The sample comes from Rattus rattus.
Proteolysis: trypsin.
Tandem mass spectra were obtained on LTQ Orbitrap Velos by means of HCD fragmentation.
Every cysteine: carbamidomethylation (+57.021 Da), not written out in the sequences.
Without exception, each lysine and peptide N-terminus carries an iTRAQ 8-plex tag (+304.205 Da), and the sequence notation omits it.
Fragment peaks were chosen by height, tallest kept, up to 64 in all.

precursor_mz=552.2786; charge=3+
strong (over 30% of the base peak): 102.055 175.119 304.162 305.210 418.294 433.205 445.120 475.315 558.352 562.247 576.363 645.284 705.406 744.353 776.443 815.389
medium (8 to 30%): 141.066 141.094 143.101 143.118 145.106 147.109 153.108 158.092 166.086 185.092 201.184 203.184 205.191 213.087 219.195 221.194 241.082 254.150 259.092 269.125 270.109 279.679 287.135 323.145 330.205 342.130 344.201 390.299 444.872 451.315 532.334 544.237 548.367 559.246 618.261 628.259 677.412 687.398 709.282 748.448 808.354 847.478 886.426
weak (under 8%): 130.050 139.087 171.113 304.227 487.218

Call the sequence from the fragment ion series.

The precursor has m/z 552.2786 and charge 3+, which gives a neutral mass of 1653.814 Da.

y series, reading in from the C-terminus, initial value water plus a proton (19.018):
y1 175.119: +156.101 = R
y2 304.162: +129.043 = E
y3 433.205: +129.043 = E
y4 562.247: +129.042 = E
y5 709.282: +147.035 = M(+15.99)
y6 808.354: +99.072 = V
Whole peptide (MH+) minus the last y ion: 846.47 = a gap, left open

b ladder (N-terminus first), start = proton (1.007):
b1 418.294: +417.287 = L/I with the terminal +304.21
b2 475.315: +57.021 = G
b3 576.363: +101.048 = T
b4 705.406: +129.043 = E
b5 776.443: +71.037 = A
b6 847.478: +71.035 = A

The sequence assigned to this spectrum is LGTEAAVM[Oxidation]EEER, and its computed mass is 1653.819 Da. The ladders do not distinguish L from I.

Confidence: 99%
Fragment assignments:
- 418.294: b1
- 645.284: y5-CH4SO
- 705.406: b4
- 175.119: y1
- 304.162: y2
- 558.352: b3-H2O
- 475.315: b2
- 744.353: y6-CH4SO
- 102.055: immonium E
- 776.443: b5
- 815.389: y7-CH4SO
- 562.247: y4
- 576.363: b3
- 433.205: y3
- 305.210: intact tag
- 709.282: y5
- 886.426: y8-CH4SO
- 847.478: b6
- 158.092: y1-NH3
- 143.118: internal AV-CO
- 544.237: y4-H2O
- 677.412: a4
- 687.398: b4-H2O
- 390.299: a1
- 287.135: y2-NH3
- 241.082: internal EE-H2O
- 808.354: y6
- 548.367: a3
- 259.092: internal EE
- 748.448: a5
- 171.113: internal AV